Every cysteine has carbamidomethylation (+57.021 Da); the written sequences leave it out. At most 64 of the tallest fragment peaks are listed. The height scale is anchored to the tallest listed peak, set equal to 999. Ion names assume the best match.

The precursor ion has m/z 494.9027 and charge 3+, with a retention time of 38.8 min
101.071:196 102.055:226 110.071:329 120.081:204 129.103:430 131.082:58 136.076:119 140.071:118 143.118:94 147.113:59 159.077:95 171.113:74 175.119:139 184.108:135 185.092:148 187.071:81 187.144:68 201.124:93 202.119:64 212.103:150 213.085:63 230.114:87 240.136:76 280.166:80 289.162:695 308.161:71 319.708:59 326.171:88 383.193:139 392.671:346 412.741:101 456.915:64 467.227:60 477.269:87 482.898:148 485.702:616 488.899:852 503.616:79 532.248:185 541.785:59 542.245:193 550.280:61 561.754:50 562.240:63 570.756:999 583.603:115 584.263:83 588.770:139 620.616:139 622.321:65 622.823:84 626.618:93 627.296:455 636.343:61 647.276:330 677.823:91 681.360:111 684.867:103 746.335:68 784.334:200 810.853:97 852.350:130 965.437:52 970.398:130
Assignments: y1 175.119 | y2 289.162 | y4 532.248 | y5 647.276 | y6 784.334 | y6++ 392.671 | y8 970.398 | y8++ 485.702 | y9++ 542.245 | y10++ 570.756 | y11++ 627.296 | y12++ 677.823 | b2 230.114 | y10-H2O++ 561.754 | y10-NH3++ 562.240 | b2-H2O 212.103 | b2-NH3 213.085 | b3-NH3 326.171 | b4-NH3 383.193 | b7-H2O 681.360 | b9-H2O++ 467.227 | b11-H2O++ 588.770 | a1 101.071 | a2 202.119 | parent-H2O+++ 488.899 | LG-CO internal 143.118 | GE-CO internal 159.077 | LG internal 171.113 | GE internal 187.071 | imm(E) 102.055 | imm(H) 110.071
Assignment: QTLGLGEHDQDNR, almost certain
PTMs: none | Molecular formula: C59H95N21O24 | Theoretical neutral mass: 1481.6859 Da | Share of listed intensity explained: 68% | Observed mass: 1481.686 Da

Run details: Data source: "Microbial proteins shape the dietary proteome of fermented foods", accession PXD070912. Experimental condition: material: tempeh; extract: SDS lysate, S-Trap tryptic peptides. The proteins underwent trypsin digestion. Peptides were fragmented with HCD and the spectra were recorded on Orbitrap Exploris 480.